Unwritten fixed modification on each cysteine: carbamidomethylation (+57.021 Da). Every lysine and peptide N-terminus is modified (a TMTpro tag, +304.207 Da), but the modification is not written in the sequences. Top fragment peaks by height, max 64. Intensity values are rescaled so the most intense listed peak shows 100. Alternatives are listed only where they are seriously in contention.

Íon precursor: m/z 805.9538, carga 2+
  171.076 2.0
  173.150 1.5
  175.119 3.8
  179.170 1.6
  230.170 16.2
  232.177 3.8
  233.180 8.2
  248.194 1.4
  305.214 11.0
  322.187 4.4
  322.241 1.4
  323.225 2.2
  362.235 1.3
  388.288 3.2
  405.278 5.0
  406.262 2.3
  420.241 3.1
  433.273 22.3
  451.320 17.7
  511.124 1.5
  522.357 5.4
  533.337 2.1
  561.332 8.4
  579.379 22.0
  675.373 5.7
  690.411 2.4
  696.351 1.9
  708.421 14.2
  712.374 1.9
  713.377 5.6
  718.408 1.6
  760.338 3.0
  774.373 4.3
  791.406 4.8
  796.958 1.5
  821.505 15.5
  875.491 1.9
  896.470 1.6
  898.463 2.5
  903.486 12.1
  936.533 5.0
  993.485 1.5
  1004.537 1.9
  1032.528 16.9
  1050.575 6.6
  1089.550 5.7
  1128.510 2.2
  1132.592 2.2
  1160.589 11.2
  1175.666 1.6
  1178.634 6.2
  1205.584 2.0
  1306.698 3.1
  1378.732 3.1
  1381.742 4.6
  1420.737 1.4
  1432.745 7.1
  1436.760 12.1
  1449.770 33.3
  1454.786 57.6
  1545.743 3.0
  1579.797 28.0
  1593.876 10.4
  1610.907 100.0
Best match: QQNDIEGAK, 99%
Formula: C56[13C]14H117N15[15N]4O23
Precursor error: +0.6 ppm
Explained intensity: 54%
Backbone bonds with an ion: 8 of 8
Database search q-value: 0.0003
From protein: Coiled-coil and C2 domain-containing protein 1B (CC2D1A, A0A9F2NQG2)
Protein positions: 575-583
Measured neutral mass: 1609.893 Da
Residues whose order the peaks leave open: none
Ions assigned:
305.21,intact tag
405.28,a1
433.27,b1
451.32,y1
522.36,y2
533.34,a2
561.33,b2
579.38,y3
675.37,b3
690.41,y4-H2O
708.42,y4
821.51,y5
875.49,a5
903.49,b5
936.53,y6
1004.54,a6
1032.53,b6
1050.58,y7
1089.55,b7
1132.59,a8
1160.59,b8
1178.63,y8
1610.91,p

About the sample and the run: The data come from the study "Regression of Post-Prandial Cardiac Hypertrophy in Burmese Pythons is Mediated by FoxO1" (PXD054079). Organism of origin: Python bivittatus. Proteolysis: trypsin. Spectrometer: Q Exactive HF-X. Charge deconvolution was applied to those fragments whose charge was readable.